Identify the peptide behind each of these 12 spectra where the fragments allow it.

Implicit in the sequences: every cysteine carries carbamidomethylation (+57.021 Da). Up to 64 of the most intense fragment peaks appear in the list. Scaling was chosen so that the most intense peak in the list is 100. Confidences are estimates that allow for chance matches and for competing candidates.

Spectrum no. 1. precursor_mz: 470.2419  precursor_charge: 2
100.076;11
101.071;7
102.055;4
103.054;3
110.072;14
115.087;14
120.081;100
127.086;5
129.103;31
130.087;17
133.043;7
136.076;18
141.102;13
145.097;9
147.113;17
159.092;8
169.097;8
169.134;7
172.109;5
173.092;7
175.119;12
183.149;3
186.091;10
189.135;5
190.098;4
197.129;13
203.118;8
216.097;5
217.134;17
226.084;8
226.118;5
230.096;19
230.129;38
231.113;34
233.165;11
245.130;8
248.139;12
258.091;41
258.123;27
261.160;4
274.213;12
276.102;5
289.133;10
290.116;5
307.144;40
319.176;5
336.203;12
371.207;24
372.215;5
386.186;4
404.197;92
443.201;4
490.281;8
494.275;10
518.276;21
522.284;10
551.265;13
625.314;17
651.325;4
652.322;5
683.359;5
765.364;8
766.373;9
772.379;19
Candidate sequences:
1. QFLFPCK: 0.99
Peaks accounted for:
ion	m/z
a1	101.071
imm F	120.081
y1-H2O	129.103
y1-NH3	130.087
imm C(cam)	133.043
y1	147.113
int(FP-CO)	217.134
int(PC-CO)	230.096
int(FL-CO)	233.165
int(FP)	245.130
a2	248.139
int(PC)	258.091
b2-H2O	258.123
int(FL)	261.160
y2-H2O	289.133
y2-NH3	290.116
y2	307.144
b3-H2O	371.207
y3-H2O	386.186
y3	404.197
b4-H2O	518.276
y4	551.265

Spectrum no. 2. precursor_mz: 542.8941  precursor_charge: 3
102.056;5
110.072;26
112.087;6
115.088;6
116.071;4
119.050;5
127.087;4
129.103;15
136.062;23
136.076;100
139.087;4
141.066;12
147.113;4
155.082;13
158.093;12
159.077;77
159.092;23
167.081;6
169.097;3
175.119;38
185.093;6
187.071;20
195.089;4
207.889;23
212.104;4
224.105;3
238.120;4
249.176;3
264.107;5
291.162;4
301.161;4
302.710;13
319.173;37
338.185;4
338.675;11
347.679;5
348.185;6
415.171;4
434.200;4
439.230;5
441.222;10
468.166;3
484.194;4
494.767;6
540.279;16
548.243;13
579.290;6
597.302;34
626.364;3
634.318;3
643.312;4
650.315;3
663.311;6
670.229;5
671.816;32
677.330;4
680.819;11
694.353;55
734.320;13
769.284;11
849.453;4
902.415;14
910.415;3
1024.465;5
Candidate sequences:
1. DAGGSRT(+79.97)PAWNDGSR: 0.70
2. DAGGS(+79.97)RTPAWNDGSR: 0.30
Localization is not certain.
Peaks accounted for (best match):
ion	m/z
imm R-NH3	112.087
y1-NH3	158.093
a2	159.077
imm W	159.092
y1	175.119
b2	187.071
y3-H2O	301.161
y3	319.173
y4	434.200
y5	548.243
y12-H3PO4(2+)	643.312
y13-H3PO4(2+)	671.816
y6	734.320
y8	902.415

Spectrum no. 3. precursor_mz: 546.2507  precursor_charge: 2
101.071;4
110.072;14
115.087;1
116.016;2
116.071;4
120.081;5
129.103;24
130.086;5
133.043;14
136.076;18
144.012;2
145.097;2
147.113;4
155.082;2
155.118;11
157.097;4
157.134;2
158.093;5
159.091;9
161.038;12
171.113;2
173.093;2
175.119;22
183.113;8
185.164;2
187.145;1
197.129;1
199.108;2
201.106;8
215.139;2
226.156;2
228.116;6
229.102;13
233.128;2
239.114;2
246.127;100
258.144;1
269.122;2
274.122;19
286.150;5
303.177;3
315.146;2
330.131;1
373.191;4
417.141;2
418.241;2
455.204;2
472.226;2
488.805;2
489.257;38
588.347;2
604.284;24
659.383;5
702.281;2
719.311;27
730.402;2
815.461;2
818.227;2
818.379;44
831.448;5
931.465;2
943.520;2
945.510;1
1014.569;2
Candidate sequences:
1. CLVDDWQR: 0.99
Peaks accounted for:
ion	m/z
imm Q	101.071
a1	133.043
y1-NH3	158.093
imm W	159.091
y1	175.119
a2	246.127
b2	274.122
y2-NH3	286.150
y2	303.177
int(WQ)	315.146
int(VDD)	330.131
b3	373.191
int(DDW)	417.141
y3-NH3	472.226
y3	489.257
y4	604.284
y5-NH3	702.281
y5	719.311
y6	818.379
y7	931.465

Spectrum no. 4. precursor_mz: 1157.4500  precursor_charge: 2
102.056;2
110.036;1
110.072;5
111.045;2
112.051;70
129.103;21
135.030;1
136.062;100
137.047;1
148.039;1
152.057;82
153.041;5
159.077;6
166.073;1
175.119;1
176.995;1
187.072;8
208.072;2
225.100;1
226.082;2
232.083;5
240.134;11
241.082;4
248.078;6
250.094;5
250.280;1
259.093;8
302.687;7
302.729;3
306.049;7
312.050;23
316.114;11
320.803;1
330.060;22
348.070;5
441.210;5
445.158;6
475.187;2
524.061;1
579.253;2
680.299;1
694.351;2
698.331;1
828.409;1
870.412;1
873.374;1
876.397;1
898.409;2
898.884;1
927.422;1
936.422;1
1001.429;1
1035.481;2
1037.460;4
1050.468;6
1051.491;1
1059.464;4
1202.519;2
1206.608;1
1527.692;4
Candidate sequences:
1. DAEEKPEVHS(+79.97)GSATTSS(+79.97)HGEV: 0.20
2. DAEEKPEVHS(+79.97)GSATTS(+79.97)SHGEV: 0.15
3. DAEEKPEVHSGS(+79.97)ATTSS(+79.97)HGEV: 0.10
4. DAEEKPEVHS(+79.97)GSATT(+79.97)SSHGEV: 0.10
Localization is not certain.
Peaks accounted for (best match):
ion	m/z
imm E	102.056
imm H	110.072
a2	159.077
b2	187.072
b3	316.114
y4	441.210
b4	445.158
b8	898.409
b9	1035.481

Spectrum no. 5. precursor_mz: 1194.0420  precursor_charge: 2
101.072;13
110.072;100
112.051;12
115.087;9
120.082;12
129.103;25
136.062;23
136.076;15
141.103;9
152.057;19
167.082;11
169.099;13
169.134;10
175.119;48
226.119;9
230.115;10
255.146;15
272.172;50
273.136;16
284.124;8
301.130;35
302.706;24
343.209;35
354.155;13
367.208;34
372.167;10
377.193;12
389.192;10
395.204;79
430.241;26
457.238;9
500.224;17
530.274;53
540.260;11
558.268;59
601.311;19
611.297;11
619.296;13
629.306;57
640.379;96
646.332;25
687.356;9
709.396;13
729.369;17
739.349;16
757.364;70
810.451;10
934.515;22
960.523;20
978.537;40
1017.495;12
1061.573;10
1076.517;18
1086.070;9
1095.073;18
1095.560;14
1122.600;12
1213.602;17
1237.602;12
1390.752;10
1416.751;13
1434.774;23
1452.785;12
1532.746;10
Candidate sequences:
1. TGVHYAQPYLT(+79.97)PATS(+79.97)PLSAPR: 0.98
Peaks accounted for:
ion	m/z
imm Q	101.072
imm H	110.072
imm Y	136.076
int(PA-CO)	141.103
int(PA)	169.099
y1	175.119
int(QP)	226.119
y2-NH3	255.146
y2	272.172
int(HY-CO)	273.136
int(HY)	301.130
y3	343.209
a4	367.208
int(HYA)	372.167
b4-H2O	377.193
b4	395.204
y4	430.241
int(HYAQ)	500.224
a5	530.274
b5-H2O	540.260
b5	558.268
a6	601.311
b6-H2O	611.297
b6	629.306
y6	640.379
y7-H3PO4	709.396
a7	729.369
b7-H2O	739.349
b7	757.364
y8-H3PO4	810.451
y10-H3PO4	978.537
y10	1076.517
b11-H3PO4	1213.602
y14-H3PO4	1532.746

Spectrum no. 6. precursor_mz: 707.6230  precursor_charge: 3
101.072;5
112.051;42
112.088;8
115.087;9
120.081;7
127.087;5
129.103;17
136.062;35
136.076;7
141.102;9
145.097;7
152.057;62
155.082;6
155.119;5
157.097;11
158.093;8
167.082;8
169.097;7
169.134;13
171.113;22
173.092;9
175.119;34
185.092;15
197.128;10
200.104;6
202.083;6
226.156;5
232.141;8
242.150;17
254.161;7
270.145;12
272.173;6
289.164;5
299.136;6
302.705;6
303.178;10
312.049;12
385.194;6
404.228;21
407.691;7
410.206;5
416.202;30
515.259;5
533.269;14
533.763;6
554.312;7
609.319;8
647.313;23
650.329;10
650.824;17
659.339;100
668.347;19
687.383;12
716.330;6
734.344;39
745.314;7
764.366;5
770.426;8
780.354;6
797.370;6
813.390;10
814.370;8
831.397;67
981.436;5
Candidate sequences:
1. LGAANSDS(+79.97)VDS(+79.97)LPSNETAGR: 0.60
2. LGAANS(+79.97)DSVDS(+79.97)LPSNETAGR: 0.25
3. LGAANS(+79.97)DS(+79.97)VDSLPSNETAGR: 0.15
Localization is not certain.
Peaks accounted for (best match):
ion	m/z
imm R-NH3	112.088
y1-NH3	158.093
b2	171.113
y1	175.119
int(GAA)	200.104
y2	232.141
b3	242.150
int(PSN)	299.136
y3	303.178
y4	404.228
y8-NH3(2+)	407.691
b5-NH3	410.206
y8(2+)	416.202
y5-H2O	515.259
y5	533.269
y6	647.313
y7-H2O	716.330
y7	734.344
y8-H2O	813.390
y8-NH3	814.370
y8	831.397

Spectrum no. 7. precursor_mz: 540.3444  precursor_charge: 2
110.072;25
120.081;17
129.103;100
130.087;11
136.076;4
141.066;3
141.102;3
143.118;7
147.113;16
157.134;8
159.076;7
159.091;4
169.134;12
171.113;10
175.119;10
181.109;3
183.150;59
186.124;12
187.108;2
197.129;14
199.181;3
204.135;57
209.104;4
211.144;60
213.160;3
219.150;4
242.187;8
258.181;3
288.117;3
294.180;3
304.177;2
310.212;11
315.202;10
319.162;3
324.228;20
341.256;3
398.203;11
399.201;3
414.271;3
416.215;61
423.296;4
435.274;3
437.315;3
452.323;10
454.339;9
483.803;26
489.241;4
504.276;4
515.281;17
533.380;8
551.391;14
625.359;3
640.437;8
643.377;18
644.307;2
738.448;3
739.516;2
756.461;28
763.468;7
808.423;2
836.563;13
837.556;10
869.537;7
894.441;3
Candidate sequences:
1. IPLIKVPDGK: 0.99
Peaks accounted for:
ion	m/z
y1-H2O	129.103
y1-NH3	130.087
y1	147.113
int(VP-CO)	169.134
a2	183.150
y2-H2O	186.124
y2-NH3	187.108
int(VP)	197.129
y2	204.135
b2	211.144
int(IK)	242.187
y3	319.162
b3	324.228
int(IKV)	341.256
y4-H2O	398.203
y4	416.215
y8(2+)	435.274
b4	437.315
int(PLIK)	452.323
int(LIKV)	454.339
y9(2+)	483.803
y5	515.281
int(PLIKV)	551.391
y6-H2O	625.359
y6	643.377
y7-H2O	738.448
y7	756.461
y8	869.537

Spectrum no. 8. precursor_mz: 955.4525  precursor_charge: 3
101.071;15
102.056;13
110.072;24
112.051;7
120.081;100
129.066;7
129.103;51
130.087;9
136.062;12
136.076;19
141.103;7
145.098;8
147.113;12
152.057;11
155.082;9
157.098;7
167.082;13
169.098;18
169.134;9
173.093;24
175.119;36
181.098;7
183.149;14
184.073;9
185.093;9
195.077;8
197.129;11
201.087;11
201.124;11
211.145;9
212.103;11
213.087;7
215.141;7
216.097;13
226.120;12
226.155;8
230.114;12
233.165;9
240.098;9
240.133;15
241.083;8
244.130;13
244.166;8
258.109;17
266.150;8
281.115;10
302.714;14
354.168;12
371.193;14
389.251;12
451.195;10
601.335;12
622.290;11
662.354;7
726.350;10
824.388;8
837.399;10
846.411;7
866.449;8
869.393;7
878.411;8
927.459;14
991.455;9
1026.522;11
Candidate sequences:
1. QELANTLLKPSTSSS(+79.97)HVNEM(+15.99)PDLTR: 0.25
2. QELANTLLKPS(+79.97)TSSSHVNEM(+15.99)PDLTR: 0.20
3. QELANTLLKPSTSS(+79.97)SHVNEM(+15.99)PDLTR: 0.20
4. QELANTLLKPSTS(+79.97)SSHVNEM(+15.99)PDLTR: 0.15
Localization is not certain.
Peaks accounted for (best match):
ion	m/z
a1	101.071
imm E	102.056
imm H	110.072
y1	175.119
a2	230.114
b2-H2O	240.098
b2-NH3	241.083
y4-NH3(2+)	244.130
b2	258.109
b3-NH3	354.168
b3	371.193
y3	389.251
y5	601.335
y16-H3PO4(2+)	878.411
y8-CH4SO	927.459
y8	991.455
y9-CH4SO	1026.522

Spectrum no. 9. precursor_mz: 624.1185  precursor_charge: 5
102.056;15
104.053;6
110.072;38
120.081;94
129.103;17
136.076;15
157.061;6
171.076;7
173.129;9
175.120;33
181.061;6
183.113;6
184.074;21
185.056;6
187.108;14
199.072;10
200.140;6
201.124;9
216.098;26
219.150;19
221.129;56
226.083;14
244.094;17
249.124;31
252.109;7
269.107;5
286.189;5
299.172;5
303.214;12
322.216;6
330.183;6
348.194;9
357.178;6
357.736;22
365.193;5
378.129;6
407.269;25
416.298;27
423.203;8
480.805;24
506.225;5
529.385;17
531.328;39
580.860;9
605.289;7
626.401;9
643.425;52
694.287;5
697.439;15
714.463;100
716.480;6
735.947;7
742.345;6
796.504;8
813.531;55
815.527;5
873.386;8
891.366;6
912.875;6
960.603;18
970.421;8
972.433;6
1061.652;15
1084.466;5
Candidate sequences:
1. NELNHFDVDMHKFDDVVTFVANIIKR: 0.98
Peaks accounted for:
ion	m/z
imm E	102.056
imm M	104.053
imm H	110.072
imm F	120.081
int(VT-CO)	173.129
y1	175.120
int(VT-H2O)	183.113
y3-NH3(2+)	200.140
int(VT)	201.124
a2	216.098
int(TF-CO)	221.129
b2-H2O	226.083
b2	244.094
int(TF)	249.124
int(NH)	252.109
int(MH)	269.107
y2-NH3	286.189
int(ANI)	299.172
y2	303.214
y5(2+)	322.216
int(VTF-H2O)	330.183
int(VTF)	348.194
b3	357.178
y6(2+)	357.736
int(LNH)	365.193
int(FDD)	378.129
y7(2+)	407.269
y3	416.298
y8(2+)	480.805
int(KFDD)	506.225
y4	529.385
y9(2+)	531.328
y10(2+)	580.860
y5-NH3	626.401
y5	643.425
y6-NH3	697.439
y6	714.463
y7-NH3	796.504
y7	813.531
y8	960.603
b16-NH3(2+)	970.421
y9	1061.652
b9	1084.466

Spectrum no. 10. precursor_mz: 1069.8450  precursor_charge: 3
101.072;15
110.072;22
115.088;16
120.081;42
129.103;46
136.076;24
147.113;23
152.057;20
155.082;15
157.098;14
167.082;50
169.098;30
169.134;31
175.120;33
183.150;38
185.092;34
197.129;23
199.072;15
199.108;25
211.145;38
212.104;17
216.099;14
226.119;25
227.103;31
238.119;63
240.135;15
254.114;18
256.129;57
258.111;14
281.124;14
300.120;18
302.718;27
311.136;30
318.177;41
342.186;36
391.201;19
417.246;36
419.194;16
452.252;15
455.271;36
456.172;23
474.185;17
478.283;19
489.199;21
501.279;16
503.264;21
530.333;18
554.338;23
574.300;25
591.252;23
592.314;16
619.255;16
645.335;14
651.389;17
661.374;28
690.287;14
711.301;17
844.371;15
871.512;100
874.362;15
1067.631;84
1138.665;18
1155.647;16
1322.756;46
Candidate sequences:
1. ESTSS(+79.97)PSAYPGSSPLAATNPSAPVPIMLVGNK: 0.40
2. ESTSSPSAYPGSS(+79.97)PLAATNPSAPVPIMLVGNK: 0.15
3. ESTSSPS(+79.97)AYPGSSPLAATNPSAPVPIMLVGNK: 0.10
4. ES(+79.97)TSSPSAYPGSSPLAATNPSAPVPIMLVGNK: 0.05
Localization is not certain.
Peaks accounted for (best match):
ion	m/z
y1-H2O	129.103
imm Y	136.076
y1	147.113
b2-H2O	199.072
int(PSA-H2O)	238.119
int(PSA)	256.129
b3-H2O	300.120
y3	318.177
int(PIM)	342.186
y4	417.246
int(PSAY)	419.194
int(PSAPV)	452.252
int(PIML)	455.271
b5-H3PO4	474.185
y5	530.333
int(PIMLV)	554.338
int(PVPIML)	651.389
y6	661.374
y8	871.512
y10	1067.631
y11	1138.665
y13	1322.756

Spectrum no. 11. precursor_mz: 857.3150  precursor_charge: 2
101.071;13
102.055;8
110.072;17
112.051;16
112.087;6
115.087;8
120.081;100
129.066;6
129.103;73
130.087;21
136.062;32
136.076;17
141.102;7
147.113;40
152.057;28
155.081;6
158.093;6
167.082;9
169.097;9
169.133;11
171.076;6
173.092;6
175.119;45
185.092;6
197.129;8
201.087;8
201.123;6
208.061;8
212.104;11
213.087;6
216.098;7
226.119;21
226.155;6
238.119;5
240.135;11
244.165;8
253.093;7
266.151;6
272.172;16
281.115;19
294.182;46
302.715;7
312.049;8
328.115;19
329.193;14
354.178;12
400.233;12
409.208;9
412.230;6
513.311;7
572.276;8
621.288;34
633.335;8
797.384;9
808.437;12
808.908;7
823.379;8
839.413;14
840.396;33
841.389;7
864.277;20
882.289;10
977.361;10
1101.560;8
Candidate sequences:
1. S(+79.97)SQDDDHDIPDDFK: 0.80
2. SS(+79.97)QDDDHDIPDDFK: 0.10
Localization is not certain.
Peaks accounted for (best match):
ion	m/z
imm Q	101.071
imm H	110.072
imm F	120.081
y1-H2O	129.103
y1-NH3	130.087
y1	147.113
y2	294.182
int(PDD)	328.115
y3	409.208
y5	621.288
b8-H3PO4	882.289

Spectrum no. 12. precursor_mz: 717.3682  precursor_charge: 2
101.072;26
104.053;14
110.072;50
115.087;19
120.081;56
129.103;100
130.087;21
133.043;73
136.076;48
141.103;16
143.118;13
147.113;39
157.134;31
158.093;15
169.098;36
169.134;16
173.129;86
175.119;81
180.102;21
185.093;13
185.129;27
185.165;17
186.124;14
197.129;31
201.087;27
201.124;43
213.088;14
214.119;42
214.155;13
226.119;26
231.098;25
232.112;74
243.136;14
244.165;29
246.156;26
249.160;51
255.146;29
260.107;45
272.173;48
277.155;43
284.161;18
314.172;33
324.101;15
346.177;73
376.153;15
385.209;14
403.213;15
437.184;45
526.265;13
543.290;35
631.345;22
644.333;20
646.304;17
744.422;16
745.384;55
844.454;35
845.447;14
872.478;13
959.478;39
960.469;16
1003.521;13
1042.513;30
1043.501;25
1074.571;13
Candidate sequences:
1. SLTEMQIEQNLK: 0.90
Peaks accounted for:
ion	m/z
imm Q	101.072
imm M	104.053
y1-H2O	129.103
y1-NH3	130.087
y1	147.113
a2	173.129
b2	201.124
b3-H2O	284.161
y5	631.345
y6	744.422
y7	872.478
y8	1003.521

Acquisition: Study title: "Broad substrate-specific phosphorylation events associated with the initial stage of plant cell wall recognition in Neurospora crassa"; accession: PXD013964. organism=Neurospora crassa. Digestion of the proteins employed trypsin. Acquisition was done on Q Exactive.